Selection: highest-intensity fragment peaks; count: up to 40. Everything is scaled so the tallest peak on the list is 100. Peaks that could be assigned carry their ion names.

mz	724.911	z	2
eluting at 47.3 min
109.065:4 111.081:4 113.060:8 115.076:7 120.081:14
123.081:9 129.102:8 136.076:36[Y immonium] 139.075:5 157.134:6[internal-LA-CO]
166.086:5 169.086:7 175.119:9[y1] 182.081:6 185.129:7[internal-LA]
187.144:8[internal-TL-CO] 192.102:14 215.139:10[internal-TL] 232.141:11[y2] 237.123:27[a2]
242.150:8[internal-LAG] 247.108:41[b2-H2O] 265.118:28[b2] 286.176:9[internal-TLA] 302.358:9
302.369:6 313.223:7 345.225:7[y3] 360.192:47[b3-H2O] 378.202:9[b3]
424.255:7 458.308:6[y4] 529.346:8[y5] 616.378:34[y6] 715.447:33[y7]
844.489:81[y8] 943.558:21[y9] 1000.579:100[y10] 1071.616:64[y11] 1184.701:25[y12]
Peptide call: YTLAGVEVSALLGR - 99%
Theoretical neutral mass: 1447.8035 Da; Backbone bonds with an ion: 12 of 13; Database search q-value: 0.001; Protein match: ATP synthase subunit beta (atpD, Q5ZRA1); Stretches of unproven order: Y1-T2

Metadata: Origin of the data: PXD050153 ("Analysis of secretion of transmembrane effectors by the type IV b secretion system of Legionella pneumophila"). Organism of origin: Legionella pneumophila. Digestion: trypsin. The fragmentation method was HCD, and the measurements were made on Q Exactive.